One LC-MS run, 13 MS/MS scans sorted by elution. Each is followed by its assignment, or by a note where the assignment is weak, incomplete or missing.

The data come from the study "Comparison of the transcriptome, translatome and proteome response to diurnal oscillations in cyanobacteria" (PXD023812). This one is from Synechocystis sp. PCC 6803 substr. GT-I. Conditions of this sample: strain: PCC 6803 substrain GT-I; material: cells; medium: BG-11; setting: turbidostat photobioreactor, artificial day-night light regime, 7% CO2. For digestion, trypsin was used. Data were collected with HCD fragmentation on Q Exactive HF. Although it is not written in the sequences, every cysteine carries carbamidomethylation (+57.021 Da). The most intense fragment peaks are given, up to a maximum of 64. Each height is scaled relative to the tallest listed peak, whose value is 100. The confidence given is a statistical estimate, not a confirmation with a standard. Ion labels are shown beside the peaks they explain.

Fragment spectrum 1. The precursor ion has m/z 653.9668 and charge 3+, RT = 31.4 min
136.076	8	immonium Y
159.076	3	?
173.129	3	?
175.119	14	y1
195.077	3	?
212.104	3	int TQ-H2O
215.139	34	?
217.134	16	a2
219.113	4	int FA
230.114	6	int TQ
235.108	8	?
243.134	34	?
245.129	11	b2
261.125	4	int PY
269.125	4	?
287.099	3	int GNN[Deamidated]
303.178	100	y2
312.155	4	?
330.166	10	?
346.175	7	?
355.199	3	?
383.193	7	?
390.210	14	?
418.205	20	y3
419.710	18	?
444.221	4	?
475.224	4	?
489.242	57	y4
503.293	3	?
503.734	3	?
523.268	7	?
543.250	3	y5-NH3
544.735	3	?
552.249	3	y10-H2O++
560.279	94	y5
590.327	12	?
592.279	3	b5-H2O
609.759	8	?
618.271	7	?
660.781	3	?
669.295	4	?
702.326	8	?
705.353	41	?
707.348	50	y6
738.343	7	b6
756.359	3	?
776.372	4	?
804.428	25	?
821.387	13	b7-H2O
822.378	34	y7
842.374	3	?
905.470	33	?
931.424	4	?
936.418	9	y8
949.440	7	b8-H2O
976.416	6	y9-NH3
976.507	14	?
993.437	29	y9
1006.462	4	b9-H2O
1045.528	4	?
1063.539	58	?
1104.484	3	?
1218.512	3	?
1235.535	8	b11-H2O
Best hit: FPYTTQTQGNN[Deamidated]FAADQR
Certainty: very likely
Alternatives: FPYTTQTQGN[Deamidated]NFAADQR [long shot]
These differ only in where the modification sits.

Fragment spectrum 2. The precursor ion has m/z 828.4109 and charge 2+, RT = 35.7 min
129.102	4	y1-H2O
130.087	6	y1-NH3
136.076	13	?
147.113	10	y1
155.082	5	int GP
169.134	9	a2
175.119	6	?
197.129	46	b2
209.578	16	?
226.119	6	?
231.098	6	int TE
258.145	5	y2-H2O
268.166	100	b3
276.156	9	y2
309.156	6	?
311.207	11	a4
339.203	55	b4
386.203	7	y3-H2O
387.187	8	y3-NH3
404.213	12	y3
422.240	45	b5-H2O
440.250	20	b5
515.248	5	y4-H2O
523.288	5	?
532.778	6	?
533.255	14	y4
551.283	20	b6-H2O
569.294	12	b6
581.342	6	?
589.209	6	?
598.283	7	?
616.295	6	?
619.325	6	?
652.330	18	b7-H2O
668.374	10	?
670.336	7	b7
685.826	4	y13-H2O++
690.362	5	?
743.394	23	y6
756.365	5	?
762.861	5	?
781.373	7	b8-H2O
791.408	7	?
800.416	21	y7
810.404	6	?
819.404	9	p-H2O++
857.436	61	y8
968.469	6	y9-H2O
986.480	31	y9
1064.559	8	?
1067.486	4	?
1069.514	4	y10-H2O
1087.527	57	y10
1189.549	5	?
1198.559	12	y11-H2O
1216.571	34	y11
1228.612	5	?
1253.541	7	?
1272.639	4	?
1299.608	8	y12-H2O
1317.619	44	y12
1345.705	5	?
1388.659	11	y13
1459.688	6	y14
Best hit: [Delta:H(2)C(2)]-IGAATETEGGPLEQEK
Certainty: very likely
Alternatives: n/a

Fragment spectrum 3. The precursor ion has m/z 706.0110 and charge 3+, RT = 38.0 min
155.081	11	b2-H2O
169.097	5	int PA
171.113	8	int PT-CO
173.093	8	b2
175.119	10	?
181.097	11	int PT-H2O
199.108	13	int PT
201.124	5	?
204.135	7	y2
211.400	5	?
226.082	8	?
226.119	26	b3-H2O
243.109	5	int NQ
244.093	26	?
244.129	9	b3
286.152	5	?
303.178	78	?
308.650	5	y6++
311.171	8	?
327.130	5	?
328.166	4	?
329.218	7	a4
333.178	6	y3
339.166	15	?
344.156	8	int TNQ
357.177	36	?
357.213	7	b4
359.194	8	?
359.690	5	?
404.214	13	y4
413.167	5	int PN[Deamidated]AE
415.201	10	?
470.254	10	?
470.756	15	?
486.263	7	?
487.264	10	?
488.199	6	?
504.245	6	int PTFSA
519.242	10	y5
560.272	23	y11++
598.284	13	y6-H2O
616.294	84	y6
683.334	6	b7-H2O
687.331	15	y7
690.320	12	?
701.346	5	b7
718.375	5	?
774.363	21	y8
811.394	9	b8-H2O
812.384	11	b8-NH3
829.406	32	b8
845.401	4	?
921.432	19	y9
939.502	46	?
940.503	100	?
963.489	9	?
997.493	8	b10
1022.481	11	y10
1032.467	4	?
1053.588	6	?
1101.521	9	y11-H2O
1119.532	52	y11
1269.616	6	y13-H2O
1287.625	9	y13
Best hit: ATALETNQPAPTFSAPN[Deamidated]AEGK
Certainty: near certain
Alternatives: n/a

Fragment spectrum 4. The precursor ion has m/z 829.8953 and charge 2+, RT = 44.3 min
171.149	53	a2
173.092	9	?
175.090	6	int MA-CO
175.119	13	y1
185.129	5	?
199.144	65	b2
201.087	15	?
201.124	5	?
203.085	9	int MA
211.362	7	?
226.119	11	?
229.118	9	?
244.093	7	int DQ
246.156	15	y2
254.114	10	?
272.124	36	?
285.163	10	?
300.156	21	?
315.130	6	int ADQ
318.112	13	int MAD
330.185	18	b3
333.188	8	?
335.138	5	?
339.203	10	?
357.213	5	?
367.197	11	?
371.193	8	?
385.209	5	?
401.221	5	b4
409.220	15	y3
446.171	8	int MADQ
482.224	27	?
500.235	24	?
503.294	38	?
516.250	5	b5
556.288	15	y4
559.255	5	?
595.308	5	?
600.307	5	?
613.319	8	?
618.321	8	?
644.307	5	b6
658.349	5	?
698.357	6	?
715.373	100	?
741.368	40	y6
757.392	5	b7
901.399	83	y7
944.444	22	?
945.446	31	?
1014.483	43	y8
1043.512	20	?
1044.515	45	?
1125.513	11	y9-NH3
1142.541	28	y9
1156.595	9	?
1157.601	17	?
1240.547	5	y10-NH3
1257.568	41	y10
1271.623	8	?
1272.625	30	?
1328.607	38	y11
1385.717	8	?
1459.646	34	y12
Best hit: VVMADQLCGQFYAR isolated at M+1
Certainty: near certain
Alternatives: n/a

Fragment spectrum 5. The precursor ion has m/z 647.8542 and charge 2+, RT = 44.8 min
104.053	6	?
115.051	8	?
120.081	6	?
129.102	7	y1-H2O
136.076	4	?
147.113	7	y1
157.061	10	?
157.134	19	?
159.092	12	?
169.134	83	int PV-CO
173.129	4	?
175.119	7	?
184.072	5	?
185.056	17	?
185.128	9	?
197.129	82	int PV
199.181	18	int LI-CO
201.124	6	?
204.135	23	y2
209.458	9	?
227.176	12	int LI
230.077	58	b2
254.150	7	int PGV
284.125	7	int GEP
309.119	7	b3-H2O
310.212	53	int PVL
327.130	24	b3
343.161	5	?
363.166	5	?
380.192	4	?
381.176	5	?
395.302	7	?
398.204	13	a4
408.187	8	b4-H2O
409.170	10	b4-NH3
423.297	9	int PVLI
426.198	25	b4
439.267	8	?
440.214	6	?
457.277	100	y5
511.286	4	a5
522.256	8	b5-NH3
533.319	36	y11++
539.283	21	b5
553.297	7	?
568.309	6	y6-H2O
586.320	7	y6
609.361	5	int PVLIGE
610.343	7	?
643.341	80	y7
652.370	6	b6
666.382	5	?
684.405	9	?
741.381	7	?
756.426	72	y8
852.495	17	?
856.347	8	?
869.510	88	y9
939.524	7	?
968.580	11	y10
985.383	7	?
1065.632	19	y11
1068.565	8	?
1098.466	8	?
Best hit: NN[Deamidated]PVLIGEPGVGK
Certainty: very likely
Alternatives: N[Deamidated]NPVLIGEPGVGK [long shot]
These differ only in where the modification sits.

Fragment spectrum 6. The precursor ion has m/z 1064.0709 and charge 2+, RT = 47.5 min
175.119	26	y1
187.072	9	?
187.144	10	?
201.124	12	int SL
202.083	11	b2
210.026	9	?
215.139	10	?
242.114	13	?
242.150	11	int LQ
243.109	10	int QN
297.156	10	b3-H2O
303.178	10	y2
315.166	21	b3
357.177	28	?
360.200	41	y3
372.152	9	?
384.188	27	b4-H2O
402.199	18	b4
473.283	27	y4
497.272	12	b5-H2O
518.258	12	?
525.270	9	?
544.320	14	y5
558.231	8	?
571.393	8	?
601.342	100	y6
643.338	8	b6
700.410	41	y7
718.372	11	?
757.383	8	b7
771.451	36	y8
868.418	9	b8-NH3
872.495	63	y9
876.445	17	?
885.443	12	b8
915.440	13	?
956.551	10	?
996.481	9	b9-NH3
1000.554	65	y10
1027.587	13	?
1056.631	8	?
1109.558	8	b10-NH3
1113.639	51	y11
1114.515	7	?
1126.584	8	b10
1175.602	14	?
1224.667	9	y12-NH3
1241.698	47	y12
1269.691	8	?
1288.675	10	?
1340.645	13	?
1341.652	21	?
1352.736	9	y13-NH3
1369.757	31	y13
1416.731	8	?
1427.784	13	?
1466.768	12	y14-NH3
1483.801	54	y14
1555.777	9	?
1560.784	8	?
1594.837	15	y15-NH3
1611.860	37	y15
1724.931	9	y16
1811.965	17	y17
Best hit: NSLSLQNQQLQTAVGALGQR isolated at M+1
Certainty: near certain
Alternatives: n/a

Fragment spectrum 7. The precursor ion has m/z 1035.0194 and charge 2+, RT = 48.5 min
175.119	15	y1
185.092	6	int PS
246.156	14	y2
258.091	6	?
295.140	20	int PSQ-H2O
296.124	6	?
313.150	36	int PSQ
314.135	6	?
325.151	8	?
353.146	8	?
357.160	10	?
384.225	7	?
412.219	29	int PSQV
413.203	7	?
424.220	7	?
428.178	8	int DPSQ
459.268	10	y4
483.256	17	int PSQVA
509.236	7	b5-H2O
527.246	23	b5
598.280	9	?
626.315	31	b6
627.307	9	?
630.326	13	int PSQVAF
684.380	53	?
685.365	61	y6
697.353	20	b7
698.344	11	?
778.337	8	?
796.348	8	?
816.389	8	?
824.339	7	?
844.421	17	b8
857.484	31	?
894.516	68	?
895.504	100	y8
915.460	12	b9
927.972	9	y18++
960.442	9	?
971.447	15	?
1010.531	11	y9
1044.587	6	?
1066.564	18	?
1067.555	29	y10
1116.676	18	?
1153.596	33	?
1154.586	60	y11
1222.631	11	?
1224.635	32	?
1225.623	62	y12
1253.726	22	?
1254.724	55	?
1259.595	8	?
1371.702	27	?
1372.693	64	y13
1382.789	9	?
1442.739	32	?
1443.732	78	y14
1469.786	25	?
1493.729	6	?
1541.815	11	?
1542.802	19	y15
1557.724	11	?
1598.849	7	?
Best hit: VDPSQVAFASGDPIPQ[Deamidated]NVAR
Certainty: likely
Alternatives: VDPSQVAFASGDPIPQN[Deamidated]VAR [long shot]
These differ only in where the modification sits.

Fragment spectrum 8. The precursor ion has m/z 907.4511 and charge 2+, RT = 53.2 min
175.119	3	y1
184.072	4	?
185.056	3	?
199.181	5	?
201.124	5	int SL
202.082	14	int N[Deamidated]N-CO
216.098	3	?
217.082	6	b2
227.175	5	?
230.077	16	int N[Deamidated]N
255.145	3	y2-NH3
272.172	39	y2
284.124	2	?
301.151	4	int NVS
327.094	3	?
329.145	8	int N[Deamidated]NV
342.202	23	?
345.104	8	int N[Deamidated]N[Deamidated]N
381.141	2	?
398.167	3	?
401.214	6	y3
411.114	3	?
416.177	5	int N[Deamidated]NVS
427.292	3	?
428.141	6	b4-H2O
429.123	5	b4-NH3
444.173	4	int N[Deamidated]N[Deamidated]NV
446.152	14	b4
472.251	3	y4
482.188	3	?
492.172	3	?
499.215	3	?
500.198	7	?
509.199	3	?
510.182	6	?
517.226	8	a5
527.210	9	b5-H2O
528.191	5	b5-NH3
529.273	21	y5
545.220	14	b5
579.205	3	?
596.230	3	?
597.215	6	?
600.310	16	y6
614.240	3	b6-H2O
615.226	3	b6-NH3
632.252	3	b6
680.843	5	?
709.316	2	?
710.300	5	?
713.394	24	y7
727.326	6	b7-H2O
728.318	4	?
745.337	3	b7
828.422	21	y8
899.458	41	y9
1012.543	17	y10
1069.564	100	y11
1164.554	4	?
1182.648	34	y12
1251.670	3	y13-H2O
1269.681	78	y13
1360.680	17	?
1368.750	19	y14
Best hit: TN[Deamidated]N[Deamidated]NVSLGLADLAGAEPR
Certainty: likely
Alternatives: TN[Deamidated]NN[Deamidated]VSLGLADLAGAEPR [long shot]
These differ only in where the modification sits.

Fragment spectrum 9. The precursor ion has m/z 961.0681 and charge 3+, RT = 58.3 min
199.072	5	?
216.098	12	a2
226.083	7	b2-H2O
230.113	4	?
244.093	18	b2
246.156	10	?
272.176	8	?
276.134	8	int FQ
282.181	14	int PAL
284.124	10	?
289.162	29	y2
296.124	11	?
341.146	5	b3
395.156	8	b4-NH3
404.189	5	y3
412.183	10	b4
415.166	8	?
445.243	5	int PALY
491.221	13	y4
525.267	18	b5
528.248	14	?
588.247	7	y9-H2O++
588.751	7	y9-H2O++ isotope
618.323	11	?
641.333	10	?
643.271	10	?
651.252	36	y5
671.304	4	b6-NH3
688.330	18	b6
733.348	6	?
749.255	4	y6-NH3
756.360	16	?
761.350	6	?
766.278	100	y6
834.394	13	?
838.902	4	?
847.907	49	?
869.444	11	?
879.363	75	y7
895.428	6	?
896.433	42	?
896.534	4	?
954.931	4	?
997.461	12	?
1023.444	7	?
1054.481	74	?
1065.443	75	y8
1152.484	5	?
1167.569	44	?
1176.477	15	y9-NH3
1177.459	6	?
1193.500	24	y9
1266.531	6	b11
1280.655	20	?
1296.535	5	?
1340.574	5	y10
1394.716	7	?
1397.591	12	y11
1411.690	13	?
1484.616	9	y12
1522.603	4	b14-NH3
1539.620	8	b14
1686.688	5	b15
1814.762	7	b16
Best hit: NEPALYSNDFDESGFQWIDCSDNR isolated at M+2
Certainty: near certain
Alternatives: n/a

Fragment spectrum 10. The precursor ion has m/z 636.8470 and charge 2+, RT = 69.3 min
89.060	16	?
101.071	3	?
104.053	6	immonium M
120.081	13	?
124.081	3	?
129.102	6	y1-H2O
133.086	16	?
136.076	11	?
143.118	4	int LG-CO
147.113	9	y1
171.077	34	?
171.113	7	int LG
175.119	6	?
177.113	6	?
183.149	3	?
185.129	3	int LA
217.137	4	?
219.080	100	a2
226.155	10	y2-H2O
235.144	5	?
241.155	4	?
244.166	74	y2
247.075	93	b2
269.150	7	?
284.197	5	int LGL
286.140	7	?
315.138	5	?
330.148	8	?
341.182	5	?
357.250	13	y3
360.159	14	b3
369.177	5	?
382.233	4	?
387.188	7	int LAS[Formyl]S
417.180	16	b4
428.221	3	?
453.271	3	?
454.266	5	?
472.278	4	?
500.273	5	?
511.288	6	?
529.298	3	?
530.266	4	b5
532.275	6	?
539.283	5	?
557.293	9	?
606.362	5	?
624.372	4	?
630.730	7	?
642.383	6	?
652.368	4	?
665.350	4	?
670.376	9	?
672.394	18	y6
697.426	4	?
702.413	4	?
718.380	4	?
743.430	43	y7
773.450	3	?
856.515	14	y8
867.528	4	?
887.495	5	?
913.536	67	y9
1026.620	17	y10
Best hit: DMLGLAS[Formyl]SLLPK
Certainty: toss-up
Alternatives: DMLGLASS[Formyl]LLPK [toss-up]
These differ only in where the modification sits.

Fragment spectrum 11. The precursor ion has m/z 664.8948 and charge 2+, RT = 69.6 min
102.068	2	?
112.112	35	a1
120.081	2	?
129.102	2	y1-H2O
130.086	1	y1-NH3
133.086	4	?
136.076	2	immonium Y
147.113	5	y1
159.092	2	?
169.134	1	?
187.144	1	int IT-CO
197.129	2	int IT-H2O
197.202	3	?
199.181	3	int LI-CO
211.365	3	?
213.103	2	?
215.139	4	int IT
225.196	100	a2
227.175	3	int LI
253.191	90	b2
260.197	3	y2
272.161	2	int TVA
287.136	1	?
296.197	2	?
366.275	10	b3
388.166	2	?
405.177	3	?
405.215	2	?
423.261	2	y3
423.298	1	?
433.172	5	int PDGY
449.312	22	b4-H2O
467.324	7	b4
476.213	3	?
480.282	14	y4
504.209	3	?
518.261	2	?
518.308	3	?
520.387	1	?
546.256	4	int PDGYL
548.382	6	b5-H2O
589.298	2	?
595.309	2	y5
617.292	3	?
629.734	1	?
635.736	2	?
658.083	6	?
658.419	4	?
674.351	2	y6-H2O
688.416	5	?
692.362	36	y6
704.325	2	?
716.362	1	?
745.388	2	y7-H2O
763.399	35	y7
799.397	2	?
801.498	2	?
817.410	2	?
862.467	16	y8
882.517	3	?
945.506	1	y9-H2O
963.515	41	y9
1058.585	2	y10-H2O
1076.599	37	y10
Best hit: [Delta:H(2)C(2)]-LLITVAPDGYLK
Certainty: very likely
Alternatives: n/a

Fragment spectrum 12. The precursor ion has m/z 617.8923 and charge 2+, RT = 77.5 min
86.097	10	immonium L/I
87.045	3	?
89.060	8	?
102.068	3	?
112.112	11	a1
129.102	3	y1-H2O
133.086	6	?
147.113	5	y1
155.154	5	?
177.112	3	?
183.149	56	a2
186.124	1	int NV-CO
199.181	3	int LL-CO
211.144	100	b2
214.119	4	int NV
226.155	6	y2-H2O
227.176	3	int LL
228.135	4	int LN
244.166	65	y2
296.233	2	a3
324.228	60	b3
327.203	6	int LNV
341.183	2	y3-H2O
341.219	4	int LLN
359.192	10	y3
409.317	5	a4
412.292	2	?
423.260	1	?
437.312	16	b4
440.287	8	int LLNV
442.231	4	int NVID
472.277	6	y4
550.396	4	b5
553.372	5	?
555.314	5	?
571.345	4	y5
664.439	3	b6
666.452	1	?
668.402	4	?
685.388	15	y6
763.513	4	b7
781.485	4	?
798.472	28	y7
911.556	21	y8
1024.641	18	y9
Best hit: [Delta:H(2)C(2)]-LALLLNVIDPK
Certainty: very likely
Alternatives: n/a

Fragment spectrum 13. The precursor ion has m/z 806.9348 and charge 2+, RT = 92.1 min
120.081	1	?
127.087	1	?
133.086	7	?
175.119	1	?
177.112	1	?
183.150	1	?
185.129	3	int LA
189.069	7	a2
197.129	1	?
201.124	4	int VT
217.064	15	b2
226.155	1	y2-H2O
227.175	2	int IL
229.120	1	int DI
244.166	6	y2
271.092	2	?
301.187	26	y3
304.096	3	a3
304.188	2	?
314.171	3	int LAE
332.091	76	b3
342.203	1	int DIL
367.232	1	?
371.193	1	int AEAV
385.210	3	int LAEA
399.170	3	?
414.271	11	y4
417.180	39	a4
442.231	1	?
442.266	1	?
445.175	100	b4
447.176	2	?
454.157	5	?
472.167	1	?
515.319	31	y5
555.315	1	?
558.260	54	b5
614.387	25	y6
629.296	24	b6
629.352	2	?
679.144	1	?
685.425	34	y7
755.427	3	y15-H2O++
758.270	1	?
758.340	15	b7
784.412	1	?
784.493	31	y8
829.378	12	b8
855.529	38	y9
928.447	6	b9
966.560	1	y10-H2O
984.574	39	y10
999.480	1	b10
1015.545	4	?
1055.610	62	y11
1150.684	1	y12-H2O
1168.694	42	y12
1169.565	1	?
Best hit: [Formyl]-GMDILAEAVAVTLGPK
Certainty: very likely
Alternatives: n/a